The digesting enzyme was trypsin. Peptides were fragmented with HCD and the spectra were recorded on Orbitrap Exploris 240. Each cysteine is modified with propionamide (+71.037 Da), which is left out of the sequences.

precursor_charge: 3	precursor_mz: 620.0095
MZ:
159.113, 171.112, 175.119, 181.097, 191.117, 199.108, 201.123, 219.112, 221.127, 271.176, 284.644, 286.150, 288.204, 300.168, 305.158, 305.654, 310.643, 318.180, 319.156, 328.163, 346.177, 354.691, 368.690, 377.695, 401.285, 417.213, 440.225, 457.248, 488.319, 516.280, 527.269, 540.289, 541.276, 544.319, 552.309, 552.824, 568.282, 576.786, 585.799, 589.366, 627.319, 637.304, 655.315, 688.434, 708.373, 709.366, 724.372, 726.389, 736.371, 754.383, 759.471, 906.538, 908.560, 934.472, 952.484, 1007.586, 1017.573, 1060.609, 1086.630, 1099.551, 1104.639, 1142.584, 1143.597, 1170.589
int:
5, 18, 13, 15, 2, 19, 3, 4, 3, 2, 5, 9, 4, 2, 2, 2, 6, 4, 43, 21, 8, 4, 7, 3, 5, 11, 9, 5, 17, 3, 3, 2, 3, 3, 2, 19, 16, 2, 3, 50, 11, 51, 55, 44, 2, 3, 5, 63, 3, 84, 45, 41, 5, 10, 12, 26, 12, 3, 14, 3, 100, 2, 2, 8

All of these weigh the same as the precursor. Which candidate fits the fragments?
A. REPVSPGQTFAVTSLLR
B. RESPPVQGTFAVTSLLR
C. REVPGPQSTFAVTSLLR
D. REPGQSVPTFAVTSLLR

D fits best. Totals of matched b and y ions: 14 for A, 14 for B, 14 for C and 23 for D.

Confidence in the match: secure, 99%
Peaks accounted for:
175.119 → y1
288.204 → y2
401.285 → y3
488.319 → y4
589.366 → y5
688.434 → y6
759.471 → y7
906.538 → y8
1007.586 → y9
1104.639 → y10
552.824 → y10++
286.150 → b2
440.225 → b4
568.282 → b5
284.644 → b5++
655.315 → b6
328.163 → b6++
754.383 → b7
377.695 → b7++
952.484 → b9
1099.551 → b10
1170.589 → b11
585.799 → b11++
271.176 → y2-NH3
1086.630 → y10-H2O
637.304 → b6-H2O
319.156 → b6-H2O++
736.371 → b7-H2O
368.690 → b7-H2O++
417.213 → b8-H2O++
934.472 → b9-H2O
541.276 → b10-H2O++
540.289 → a5
627.319 → a6
726.389 → a7
171.112 → int(AV)
181.097 → int(PT-H2O)
191.117 → int(FA-CO)
199.108 → int(PT)
201.123 → int(VT)
219.112 → int(FA)
318.180 → int(FAV)
346.177 → int(PTF)
516.280 → int(PTFAV)